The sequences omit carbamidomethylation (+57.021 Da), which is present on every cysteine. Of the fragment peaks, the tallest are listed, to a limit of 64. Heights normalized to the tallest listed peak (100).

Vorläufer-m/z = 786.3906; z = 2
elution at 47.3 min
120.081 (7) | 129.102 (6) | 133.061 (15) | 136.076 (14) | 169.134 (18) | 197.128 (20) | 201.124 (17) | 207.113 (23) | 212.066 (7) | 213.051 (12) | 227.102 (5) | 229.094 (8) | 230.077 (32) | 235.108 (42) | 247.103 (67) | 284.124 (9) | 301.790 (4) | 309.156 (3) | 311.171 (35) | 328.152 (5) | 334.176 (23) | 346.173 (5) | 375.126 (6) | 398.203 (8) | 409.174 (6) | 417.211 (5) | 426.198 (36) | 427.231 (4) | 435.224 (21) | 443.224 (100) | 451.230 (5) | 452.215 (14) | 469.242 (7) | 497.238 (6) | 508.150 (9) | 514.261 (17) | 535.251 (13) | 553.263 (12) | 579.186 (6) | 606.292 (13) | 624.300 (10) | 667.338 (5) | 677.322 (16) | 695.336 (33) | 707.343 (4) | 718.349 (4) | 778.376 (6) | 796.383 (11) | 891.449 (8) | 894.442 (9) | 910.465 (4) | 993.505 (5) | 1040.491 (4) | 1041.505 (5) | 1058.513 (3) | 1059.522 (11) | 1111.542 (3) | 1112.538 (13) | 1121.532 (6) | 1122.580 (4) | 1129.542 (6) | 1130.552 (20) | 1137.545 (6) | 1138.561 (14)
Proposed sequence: AYVTPEGPATAAPVNN, almost certain, 99%
Molecular formula: C69H106N18O24
Calculated monoisotopic mass: 1570.7627 Da
Precursor error: +2.5 ppm
Intensity explained: 66%
Bonds covered: 10 of 15
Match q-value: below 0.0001
Protein's organism: Sordaria macrospora
Termini: one end was not made by the enzyme
Residues whose order the peaks leave open: A1-Y2, E6-G7, P8-A11
Fragment assignments: 133.061: y1; 136.076: Y immonium; 169.134: internal-PV-CO; 197.128: internal-PV; 201.124: internal-VT; 207.113: a2; 227.102: internal-PE; 229.094: y2-H2O; 230.077: y2-NH3; 235.108: b2; 247.103: y2; 284.124: internal-PEG; 311.171: internal-PVN; 328.152: internal-TPE; 334.176: b3; 346.173: y3; 417.211: b4-H2O; 426.198: y4-NH3; 435.224: b4; 443.224: y4; 452.215: internal-PEGPA; 497.238: y5-NH3; 514.261: y5; 553.263: internal-PEGPAT; 718.349: b7; 1040.491: y11; 1058.513: b11; 1111.542: b12-H2O; 1129.542: b12; 1137.545: y12

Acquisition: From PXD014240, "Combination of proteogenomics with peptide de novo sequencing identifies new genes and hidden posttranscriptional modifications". The sample was prepared from Sordaria macrospora. Digestion of the proteins employed trypsin.